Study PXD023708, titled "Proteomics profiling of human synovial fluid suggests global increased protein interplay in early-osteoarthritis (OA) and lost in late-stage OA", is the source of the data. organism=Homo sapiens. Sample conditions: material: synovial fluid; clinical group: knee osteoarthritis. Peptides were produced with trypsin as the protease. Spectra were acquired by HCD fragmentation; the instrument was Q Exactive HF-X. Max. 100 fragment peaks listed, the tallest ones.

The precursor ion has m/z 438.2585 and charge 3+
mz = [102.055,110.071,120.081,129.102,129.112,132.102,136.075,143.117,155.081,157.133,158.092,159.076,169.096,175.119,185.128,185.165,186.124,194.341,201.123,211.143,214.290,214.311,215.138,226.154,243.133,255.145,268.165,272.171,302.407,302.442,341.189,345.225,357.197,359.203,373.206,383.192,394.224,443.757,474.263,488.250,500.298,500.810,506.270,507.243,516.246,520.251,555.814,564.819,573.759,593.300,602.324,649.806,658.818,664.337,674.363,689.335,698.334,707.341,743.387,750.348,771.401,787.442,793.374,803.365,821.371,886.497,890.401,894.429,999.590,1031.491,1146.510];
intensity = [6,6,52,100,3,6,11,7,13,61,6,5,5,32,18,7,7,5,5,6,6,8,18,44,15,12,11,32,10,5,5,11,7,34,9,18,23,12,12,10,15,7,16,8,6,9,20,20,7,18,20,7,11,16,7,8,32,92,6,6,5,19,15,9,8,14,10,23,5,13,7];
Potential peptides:
1. ALELVK[Carbamidomethyl]QEGLR [fairly high]
Bond coverage: 8 of 10 | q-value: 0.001 | Protein match: Phospholipid transfer protein (PLTP, P55058) | Residues: 30-40
Explained peaks:
ion	m/z
immonium E	102.055
immonium R	129.112
a2	157.133
y1-NH3	158.092
y1	175.119
b2	185.128
y3	345.225
y6++	394.224
y7++	443.757
y4	474.263
y8++	500.298
y9-H2O++	555.814
y9++	564.819
y5	602.324
y6	787.442
y7	886.497
y8	999.590